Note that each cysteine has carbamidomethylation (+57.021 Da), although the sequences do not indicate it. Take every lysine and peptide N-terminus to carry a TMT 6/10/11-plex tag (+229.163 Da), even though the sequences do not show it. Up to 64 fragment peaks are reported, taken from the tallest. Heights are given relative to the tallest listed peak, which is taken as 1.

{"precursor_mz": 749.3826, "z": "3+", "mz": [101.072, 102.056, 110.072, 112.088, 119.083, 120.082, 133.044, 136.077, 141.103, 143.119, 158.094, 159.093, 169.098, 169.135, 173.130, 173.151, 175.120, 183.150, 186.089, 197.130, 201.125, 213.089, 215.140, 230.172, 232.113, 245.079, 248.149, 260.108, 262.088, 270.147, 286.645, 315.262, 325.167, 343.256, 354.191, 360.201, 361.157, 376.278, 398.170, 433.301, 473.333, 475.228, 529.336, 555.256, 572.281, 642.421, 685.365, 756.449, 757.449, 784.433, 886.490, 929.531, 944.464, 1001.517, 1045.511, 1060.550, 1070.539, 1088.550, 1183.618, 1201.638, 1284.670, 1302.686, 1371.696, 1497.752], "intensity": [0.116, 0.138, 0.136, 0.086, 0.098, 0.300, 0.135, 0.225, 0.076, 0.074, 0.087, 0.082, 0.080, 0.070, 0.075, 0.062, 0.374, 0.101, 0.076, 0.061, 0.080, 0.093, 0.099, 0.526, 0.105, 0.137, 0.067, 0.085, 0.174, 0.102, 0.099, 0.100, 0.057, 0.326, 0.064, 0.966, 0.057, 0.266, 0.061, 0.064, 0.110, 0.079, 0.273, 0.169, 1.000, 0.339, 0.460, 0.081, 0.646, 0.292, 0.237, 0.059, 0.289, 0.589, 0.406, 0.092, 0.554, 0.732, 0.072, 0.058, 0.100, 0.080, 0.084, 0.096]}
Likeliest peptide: LWLDEDSITCVLPDGQR
Match probability: 99%
Next best: none
Monoisotopic mass: 2245.1252 Da | Error: +0.4 ppm | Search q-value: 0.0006 | Protein match: SnoaL-like domain-containing protein (H16_A0558, Q0KE64) | Position in protein: 33-49 | Taxon: Cupriavidus necator | Neutral mass: 2245.126 Da
Fragment ions:
101.072,imm(Q)
102.056,imm(E)
112.088,imm(R-NH3)
133.044,imm(C(cam))
158.094,y1-NH3
159.093,imm(W)
173.130,int. SI-CO
175.120,y1
186.089,int. GQ
197.130,int. IT-H2O
201.125,int. SI
213.089,int. PD
215.140,int. IT
230.172,intact tag
232.113,int. CV-CO
245.079,int. DE
260.108,int. CV
262.088,int. TC
286.645,y5^2+
315.262,a1
343.256,b1
360.201,y3
361.157,int. TCV
398.170,int. PDGQ
475.228,y4
529.336,b2
555.256,y5-NH3
572.281,y5
642.421,b3
685.365,y6
757.449,b4
784.433,y7
886.490,b5
944.464,y8
1001.517,b6
1045.511,y9
1060.550,a7
1070.539,b7-H2O
1088.550,b7
1183.618,b8-H2O
1201.638,b8
1284.670,b9-H2O
1302.686,b9

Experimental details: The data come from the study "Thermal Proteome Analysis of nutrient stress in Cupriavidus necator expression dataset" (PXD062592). Species sampled: Cupriavidus necator H16. Sample details: strain: H16; material: cells. Cleaved with trypsin. The instrument was Q Exactive. Multiply charged fragments may be listed at their singly charged m/z, since the data were charge-deconvoluted.